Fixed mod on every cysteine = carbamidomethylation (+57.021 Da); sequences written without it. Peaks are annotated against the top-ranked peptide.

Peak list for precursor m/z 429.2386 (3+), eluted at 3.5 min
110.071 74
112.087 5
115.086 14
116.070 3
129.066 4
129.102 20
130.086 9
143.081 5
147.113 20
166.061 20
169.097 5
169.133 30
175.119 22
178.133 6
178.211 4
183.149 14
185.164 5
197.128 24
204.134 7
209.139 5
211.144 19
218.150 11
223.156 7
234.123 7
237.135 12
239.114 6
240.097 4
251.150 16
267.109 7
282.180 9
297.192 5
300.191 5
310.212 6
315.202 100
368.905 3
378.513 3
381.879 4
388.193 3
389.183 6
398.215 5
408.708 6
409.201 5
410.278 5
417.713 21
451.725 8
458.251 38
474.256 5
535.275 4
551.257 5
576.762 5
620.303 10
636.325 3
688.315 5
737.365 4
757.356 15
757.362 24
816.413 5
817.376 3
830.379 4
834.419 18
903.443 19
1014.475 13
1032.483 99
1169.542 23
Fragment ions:
- 147.11: y1 +K
- 398.22: y3 +NH
- 535.28: y4 +H
- 636.33: y5 +T
- 737.37: y6 +T
- 834.42: y7 +P
- 417.71: y7 2+
- 474.26: y8 2+ +L
- 381.88: y10 3+ +PV
- 143.08: b2 +AA
- 129.10: y1-H2O
- 130.09: y1-NH3
- 816.41: y7-H2O
- 408.71: y7-H2O 2+
- 409.20: y7-NH3 2+
- 115.09: a2
- 310.21: internal PVL
- 551.26: internal PTTHN
- 688.32: internal PTTHNH
- 110.07: Imm-H
Match: AAPVLPTTHNHK - near certain
Elemental formula: C57H92N18O16
Theoretical neutral mass: 1284.6939 Da
Error: +0.1 ppm
Matched intensity: 27%
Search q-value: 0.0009
Neutral mass: 1284.694 Da
Residues the ladder does not order: P3-V4, N10-H11

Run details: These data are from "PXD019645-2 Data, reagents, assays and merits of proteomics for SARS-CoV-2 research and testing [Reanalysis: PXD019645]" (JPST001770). Cell line proteomes, deep-scale with peptide fractionation; LC-MS/MS on an Orbitrap Fusion Lumos; reanalysed with MaxQuant. Protease: trypsin. Source instrument: Orbitrap Fusion Lumos.